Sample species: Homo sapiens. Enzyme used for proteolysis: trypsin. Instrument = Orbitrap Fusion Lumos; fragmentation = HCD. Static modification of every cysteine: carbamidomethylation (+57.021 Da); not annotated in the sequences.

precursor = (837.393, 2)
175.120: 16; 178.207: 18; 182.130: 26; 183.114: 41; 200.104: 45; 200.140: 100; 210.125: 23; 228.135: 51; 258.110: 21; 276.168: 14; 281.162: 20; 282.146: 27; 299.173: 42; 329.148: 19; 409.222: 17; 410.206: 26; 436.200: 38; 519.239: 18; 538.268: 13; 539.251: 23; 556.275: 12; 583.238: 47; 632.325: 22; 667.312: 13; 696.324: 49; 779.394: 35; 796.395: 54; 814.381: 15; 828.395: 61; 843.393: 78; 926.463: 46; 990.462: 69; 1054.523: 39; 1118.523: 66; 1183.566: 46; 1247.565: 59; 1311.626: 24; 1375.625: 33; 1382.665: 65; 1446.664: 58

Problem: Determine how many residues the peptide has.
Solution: It contains 13 residues.

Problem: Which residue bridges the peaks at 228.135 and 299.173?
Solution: They sit 71.038 apart, and that matches alanine (A) (residue mass 71.037).

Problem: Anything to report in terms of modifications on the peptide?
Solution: Yes - oxidation on M10.

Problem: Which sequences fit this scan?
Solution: QVAQEQFFLM[Oxidation]CTR
Posterior probability: 0.99

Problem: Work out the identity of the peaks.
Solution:
- y1+, 175.120
- AQ internal, 200.104
- a2+, 200.140
- b2-H2O+, 210.125
- b2+, 228.135
- QE internal, 258.110
- y2+, 276.168
- b3-H2O+, 281.162
- b3-NH3+, 282.146
- b3+, 299.173
- AQE internal, 329.148
- b4-H2O+, 409.222
- b4-NH3+, 410.206
- y3+, 436.200
- y4-CH4SO+, 519.239
- b5-H2O+, 538.268
- b5-NH3+, 539.251
- b5+, 556.275
- y4+, 583.238
- y5-CH4SO+, 632.325
- b6-NH3+, 667.312
- y5+, 696.324
- y6-CH4SO+, 779.394
- b7-NH3+, 814.381
- precursor-H2O++, 828.395
- y6+, 843.393
- y7-CH4SO+, 926.463
- y7+, 990.462
- y8-CH4SO+, 1054.523
- y8+, 1118.523
- y9-CH4SO+, 1183.566
- y9+, 1247.565
- y10-CH4SO+, 1311.626
- y10+, 1375.625
- y11-CH4SO+, 1382.665
- y11+, 1446.664